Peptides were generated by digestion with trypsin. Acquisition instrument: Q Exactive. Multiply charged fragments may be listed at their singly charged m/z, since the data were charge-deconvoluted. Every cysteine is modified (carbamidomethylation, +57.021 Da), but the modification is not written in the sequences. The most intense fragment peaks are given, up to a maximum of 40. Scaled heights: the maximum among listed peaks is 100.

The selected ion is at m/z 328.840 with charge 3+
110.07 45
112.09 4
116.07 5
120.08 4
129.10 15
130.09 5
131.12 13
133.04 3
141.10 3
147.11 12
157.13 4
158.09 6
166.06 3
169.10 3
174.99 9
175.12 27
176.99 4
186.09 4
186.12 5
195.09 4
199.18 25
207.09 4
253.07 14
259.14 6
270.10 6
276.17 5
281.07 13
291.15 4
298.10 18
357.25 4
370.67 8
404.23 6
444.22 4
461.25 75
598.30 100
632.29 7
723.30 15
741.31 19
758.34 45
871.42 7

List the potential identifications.
LICHGQTR (99%)

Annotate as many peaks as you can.
immonium H	110.07
immonium R-NH3	112.09
immonium C(cam)	133.04
y1-NH3	158.09
y1	175.12
int. GQ	186.09
int. HG	195.09
a2	199.18
y2-NH3	259.14
int. CH-CO	270.10
y2	276.17
b5(2+)	291.15
int. CH	298.10
y6-H2O(2+)	370.67
y3	404.23
y4-NH3	444.22
y4	461.25
y5	598.30
y6-NH3	741.31
y6	758.34
y7	871.42

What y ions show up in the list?
y1, y2, y3, y4, y5, y6 and y7.

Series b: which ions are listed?
b5.

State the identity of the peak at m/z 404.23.
Peak m/z 404.23 -> y3: the last 3 residues (QTR), charge 1+.